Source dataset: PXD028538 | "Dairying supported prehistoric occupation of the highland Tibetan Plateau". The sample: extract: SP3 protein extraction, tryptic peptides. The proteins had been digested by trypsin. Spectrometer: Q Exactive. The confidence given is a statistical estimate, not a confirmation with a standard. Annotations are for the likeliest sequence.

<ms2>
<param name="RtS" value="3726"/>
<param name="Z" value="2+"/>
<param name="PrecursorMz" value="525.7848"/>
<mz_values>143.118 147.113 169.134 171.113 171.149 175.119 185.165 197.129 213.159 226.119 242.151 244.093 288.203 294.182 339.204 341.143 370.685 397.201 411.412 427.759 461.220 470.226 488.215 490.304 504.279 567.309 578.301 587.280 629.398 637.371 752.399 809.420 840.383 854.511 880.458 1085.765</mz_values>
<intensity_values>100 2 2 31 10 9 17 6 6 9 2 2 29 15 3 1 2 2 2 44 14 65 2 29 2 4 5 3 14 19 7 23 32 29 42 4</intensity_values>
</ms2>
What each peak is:
147.113,y1 +K
294.182,y2 +F
490.304,y4 +PV
637.371,y5 +F
752.399,y6 +D
809.420,y7 +G
880.458,y8 +A
171.113,b2 +GI
242.151,b3 +A
143.118,a2
169.134,int(PV-CO)
197.129,int(PV)
244.093,int(AGD)
Ranked matches:
1. GIAGDFPVFK (near certain, 99%)
Formula: C51H75N11O13; Calculated mass: 1049.5546 Da; Precursor error: +0.4 ppm; Share of listed intensity explained: 48%; Bonds covered: 7 of 9; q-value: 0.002; Measured neutral mass: 1049.555 Da